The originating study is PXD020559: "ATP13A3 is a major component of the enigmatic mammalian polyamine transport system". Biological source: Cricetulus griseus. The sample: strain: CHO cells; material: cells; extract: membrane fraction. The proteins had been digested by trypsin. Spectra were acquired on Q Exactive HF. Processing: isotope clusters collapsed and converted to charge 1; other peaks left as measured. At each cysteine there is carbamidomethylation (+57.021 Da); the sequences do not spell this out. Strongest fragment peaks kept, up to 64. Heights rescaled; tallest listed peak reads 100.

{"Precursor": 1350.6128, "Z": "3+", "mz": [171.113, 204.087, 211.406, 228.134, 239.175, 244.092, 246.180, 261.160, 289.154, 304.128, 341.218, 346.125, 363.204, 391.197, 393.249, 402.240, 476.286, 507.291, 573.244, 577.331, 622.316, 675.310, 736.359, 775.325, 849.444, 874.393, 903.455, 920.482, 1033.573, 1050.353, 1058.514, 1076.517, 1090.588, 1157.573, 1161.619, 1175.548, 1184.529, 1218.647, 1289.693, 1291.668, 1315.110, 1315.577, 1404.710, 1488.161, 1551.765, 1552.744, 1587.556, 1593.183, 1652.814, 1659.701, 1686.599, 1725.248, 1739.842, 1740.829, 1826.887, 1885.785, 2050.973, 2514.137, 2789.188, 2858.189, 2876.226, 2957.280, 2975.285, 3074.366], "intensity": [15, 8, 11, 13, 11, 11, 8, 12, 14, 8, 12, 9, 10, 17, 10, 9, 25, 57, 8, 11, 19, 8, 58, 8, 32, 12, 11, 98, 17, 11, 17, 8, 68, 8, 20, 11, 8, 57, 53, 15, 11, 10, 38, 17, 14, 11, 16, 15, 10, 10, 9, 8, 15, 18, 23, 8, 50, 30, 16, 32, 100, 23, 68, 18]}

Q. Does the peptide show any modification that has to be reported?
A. No modification to report.

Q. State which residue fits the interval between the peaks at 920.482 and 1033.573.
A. The residue mass of leucine or isoleucine (L/I) is 113.084, which matches the gap of 113.091.

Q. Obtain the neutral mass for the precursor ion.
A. Computed: 4048.817 Da. Method: (m/z − 1.00728) × 3.

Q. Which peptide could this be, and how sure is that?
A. GILGYTEDQVVSCNFNSDSHSSTFDAGAGIALNDNFVK
Probability: 0.99

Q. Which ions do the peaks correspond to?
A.
171.113	b2+
228.134	int(QV)
244.092	int(DQ)
246.180	y2+
341.218	b4+
346.125	int(TED)
393.249	y3+
507.291	y4+
622.316	y5+
736.359	y6+
849.444	y7+
903.455	y8-NH3+
920.482	y8+
1033.573	y9+
1058.514	b10-H2O+
1076.517	b10+
1090.588	y10+
1157.573	b11-H2O+
1161.619	y11+
1218.647	y12+
1289.693	y13+
1404.710	y14+
1551.765	y15+
1552.744	y15+ isotope
1652.814	y16+
1739.842	y17+
1740.829	y17+ isotope
1826.887	y18+
2050.973	y20+
2514.137	y24+
2858.189	y27-NH3+
2957.280	y28-NH3+